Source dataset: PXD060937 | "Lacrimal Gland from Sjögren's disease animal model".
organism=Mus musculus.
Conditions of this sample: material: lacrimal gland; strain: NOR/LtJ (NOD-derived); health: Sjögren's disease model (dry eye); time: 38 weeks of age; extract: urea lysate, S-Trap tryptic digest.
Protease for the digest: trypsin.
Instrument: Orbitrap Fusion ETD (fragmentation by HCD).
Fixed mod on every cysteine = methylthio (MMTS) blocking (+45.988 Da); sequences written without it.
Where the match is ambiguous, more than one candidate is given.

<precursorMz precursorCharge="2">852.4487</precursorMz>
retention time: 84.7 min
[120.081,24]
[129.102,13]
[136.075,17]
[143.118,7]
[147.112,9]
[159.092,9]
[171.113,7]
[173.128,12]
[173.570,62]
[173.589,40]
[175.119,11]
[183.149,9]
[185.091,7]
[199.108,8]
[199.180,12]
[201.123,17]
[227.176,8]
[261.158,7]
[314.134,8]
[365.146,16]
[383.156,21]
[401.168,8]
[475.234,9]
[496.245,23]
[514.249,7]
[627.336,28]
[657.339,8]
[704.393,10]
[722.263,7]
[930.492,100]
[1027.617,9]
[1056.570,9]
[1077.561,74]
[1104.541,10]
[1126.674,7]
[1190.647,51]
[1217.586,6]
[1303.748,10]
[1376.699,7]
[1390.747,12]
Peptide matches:
  DPTSLLFPESELSIR	99%
PTMs: none | Elemental formula: C76H122N18O26 | Matched intensity: 65% | Bond coverage: 7 of 14 | Source protein: Zinc transporter ZIP11 (Slc39a11, Q8BWY7) | Location: 128-142 | Protein's organism: Mus musculus | Measured neutral mass: 1702.883 Da | Order taken from the database: D1-T3, P8-E9, S10-I14
Peak identities: Imm-F (120.081) | internal PT-CO (171.113) | internal SL-CO (173.128) | y1 (175.119) | a2 (185.091) | internal PT (199.108) | internal LL-CO (199.180) | internal SL (201.123) | internal LL (227.176) | internal LF (261.158) | b3 (314.134) | b4-H2O (383.156) | b4 (401.168) | b5-H2O (496.245) | b5 (514.249) | b6 (627.336) | y6 (704.393) | y8 (930.492) | y9 (1077.561) | y10 (1190.647) | y11 (1303.748) | y12 (1390.747)